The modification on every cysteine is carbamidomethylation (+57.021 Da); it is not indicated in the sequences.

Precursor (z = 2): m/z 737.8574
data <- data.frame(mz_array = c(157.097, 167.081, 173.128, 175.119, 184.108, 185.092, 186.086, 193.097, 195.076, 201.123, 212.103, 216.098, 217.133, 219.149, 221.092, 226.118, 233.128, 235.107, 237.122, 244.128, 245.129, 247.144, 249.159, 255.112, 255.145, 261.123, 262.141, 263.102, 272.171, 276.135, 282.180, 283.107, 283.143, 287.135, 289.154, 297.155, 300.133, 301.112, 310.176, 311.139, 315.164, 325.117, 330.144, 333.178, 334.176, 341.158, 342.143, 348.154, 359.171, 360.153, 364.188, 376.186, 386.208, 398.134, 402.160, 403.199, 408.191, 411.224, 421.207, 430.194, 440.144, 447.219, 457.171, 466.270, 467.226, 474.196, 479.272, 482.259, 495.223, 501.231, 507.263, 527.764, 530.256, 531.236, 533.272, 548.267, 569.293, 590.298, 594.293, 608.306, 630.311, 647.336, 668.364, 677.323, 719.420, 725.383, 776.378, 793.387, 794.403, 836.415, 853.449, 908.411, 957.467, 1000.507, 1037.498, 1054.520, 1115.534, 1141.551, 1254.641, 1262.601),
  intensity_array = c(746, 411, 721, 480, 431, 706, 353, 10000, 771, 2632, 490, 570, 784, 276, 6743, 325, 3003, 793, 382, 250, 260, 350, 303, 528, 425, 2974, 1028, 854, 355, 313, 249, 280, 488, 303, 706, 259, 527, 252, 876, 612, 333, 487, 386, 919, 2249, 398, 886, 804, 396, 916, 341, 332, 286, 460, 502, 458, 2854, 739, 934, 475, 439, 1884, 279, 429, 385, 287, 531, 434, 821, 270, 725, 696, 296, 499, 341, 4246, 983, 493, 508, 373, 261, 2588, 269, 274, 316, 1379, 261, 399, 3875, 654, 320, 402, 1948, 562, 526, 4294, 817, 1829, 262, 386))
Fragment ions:
157.10: internal-SP-CO
167.08: internal-SP-H2O
173.13: internal-IS-CO
185.09: internal-SP
186.09: internal-NA
193.10: a2
201.12: internal-IS
216.10: internal-TN
219.15: internal-FV-CO
221.09: b2
233.13: internal-PY-CO
244.13: y2-H2O
247.14: internal-FV
261.12: internal-PY
262.14: y2
283.14: internal-YF-CO
287.14: internal-TNA
301.11: internal-NAD
311.14: internal-YF
315.16: y3-H2O
330.14: internal-SPY-H2O
333.18: y3
334.18: b3
348.15: internal-SPY
364.19: internal-YIS
402.16: internal-TNAD
403.20: b4-H2O
408.19: internal-PYF
421.21: b4
430.19: y4-NH3
447.22: y4
495.22: internal-SPYF
507.26: internal-PYFV
527.76: y9++
530.26: y5-H2O
531.24: y5-NH3
548.27: y5
608.31: internal-PYFVT
630.31: y6-NH3
647.34: y6
794.40: y7
957.47: y8
1037.50: y9-NH3
1054.52: y9
1141.55: y10
1254.64: y11
Best hit: GYISPYFVTNADK [90%]
Mods: none
Formula: C69H99N15O21
Calculated monoisotopic mass: 1473.7140 Da
Bond coverage: 10 of 12
Measured neutral mass: 1473.700 Da
Residues the ladder does not order: G1-Y2, D12-K13

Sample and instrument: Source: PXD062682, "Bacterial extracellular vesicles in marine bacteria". The enzyme used for digestion was trypsin. The peptide ions were fragmented by HCD; the mass spectrometer was Q Exactive HF.